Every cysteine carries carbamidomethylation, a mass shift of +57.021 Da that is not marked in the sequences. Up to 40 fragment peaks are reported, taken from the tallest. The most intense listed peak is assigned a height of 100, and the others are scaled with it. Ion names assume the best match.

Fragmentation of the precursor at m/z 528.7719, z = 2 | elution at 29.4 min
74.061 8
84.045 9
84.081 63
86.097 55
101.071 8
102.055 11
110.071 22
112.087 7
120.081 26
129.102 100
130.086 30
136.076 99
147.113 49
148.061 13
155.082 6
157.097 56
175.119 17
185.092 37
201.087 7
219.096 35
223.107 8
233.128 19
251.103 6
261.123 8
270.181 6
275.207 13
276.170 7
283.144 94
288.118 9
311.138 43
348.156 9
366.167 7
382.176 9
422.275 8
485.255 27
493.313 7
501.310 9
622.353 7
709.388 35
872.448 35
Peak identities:
147.113	y1
275.207	y2
422.275	y3
493.313	y4
622.353	y5
709.388	y6
872.448	y7
485.255	y8++
185.092	b2
348.156	b3
129.102	y1-H2O
130.086	y1-NH3
157.097	a2
201.087	internal EA
223.107	internal YS-CO
233.128	internal PY-CO
251.103	internal YS
261.123	internal PY
276.170	internal FK
288.118	internal SEA
84.045	imm. E-H2O
84.081	imm. K-NH3
102.055	imm. E
120.081	imm. F
136.076	imm. Y
What it could be: {"SPYSEAFKK": "99%"}
Precursor error: +0.5 ppm
Share of listed intensity explained: 67%
Bonds covered: 8 of 8
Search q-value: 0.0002
Residues the ladder does not order: none

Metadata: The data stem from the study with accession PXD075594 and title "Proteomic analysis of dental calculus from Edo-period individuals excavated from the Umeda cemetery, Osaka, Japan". Calculus (<10 mg) decalcified with EDTA (Tryps-IN protocol); EDTA supernatant and washed pellet fractions digested with trypsin and Lys-C, C18 StageTip cleanup; LC-MS/MS on Orbitrap Q Exactive Plus. Sample details: organism: Homo sapiens; material: dental calculus (archaeological). Proteolysis: trypsin. Fragment spectra were generated by HCD and measured on Q Exactive Plus.